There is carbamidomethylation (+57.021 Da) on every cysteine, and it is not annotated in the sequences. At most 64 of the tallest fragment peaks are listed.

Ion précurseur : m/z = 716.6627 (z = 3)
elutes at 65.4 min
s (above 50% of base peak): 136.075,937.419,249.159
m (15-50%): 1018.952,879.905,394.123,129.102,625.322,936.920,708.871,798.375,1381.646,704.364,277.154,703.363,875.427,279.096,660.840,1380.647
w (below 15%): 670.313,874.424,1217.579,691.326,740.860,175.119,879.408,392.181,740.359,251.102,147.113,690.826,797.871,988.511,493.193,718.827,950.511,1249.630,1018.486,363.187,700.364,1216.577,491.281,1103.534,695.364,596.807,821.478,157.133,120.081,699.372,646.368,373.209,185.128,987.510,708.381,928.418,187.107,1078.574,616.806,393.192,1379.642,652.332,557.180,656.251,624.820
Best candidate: IYDYDVYNDLGNPDKSEK (confidence 99%)
Mods: none; Chemical formula: C95H138N22O35; Precursor error: -1.5 ppm; Explained intensity: 39%; Bond coverage: 11 of 17; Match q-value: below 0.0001; Precursor neutral mass: 2146.966 Da
Ions assigned: y1 at 147.113; y3 at 363.187; y4 at 491.281; y6 at 703.363; y8 at 874.424; y9 at 987.510; y11 at 1216.577; y12 at 1379.642; b2 at 277.154; b3 at 392.181; b16 2+ at 936.920; y1-H2O at 129.102; a2 at 249.159; DYD internal at 394.123; DYDV internal at 493.193; immonium Y at 136.075; y8 iso1 at 875.427

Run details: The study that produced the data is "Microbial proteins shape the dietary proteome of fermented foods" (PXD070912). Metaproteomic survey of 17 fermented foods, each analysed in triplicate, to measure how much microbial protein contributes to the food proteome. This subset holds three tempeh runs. Sample details: material: tempeh; extract: SDS lysate, S-Trap tryptic peptides. Protease: trypsin. How were the spectra acquired? On Orbitrap Exploris 480, using HCD.